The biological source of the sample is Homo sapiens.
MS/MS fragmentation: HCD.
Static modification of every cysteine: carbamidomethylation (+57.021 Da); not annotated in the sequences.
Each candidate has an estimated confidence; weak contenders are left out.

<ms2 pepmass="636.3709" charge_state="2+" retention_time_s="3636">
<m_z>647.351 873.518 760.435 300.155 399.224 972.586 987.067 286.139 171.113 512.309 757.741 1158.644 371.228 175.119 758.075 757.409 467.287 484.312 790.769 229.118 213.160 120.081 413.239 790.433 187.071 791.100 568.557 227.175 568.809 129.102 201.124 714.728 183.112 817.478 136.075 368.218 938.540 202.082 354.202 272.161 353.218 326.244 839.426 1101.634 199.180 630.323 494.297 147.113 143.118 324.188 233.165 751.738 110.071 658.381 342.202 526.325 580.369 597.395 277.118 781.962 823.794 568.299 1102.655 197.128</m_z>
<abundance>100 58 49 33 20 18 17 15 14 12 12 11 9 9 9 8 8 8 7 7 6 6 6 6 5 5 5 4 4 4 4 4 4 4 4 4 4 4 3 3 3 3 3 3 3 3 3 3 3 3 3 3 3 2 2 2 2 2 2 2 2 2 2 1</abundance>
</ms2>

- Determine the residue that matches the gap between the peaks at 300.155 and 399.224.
  Delta = 99.069; match: valine (V) (residue mass 99.068).

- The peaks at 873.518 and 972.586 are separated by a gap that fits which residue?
  With a residue mass of 99.068, valine (V) matches the gap of 99.068.

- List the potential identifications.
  {"LGEVLLPVFER": 0.99}

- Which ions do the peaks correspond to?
  120.08 F immonium, 143.12 a2, 171.11 b2, 175.12 y1, 187.07 int. GE, 197.13 int. PV, 199.18 int. LL-CO, 201.12 int. EV-CO, 213.16 int. VL, 227.18 int. LL, 229.12 int. EV, 272.16 a3, 277.12 int. FE, 286.14 int. GEV, 300.16 b3, 326.24 int. VLL, 342.20 int. EVL, 371.23 a4, 399.22 b4, 484.31 a5, 494.30 b5-H2O, 512.31 b5, 630.32 y5-NH3, 647.35 y5, 760.44 y6, 873.52 y7, 972.59 y8, 1101.63 y9, 1158.64 y10

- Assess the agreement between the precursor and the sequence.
  A theoretical m/z of 636.3715 puts the error at -1.0 ppm.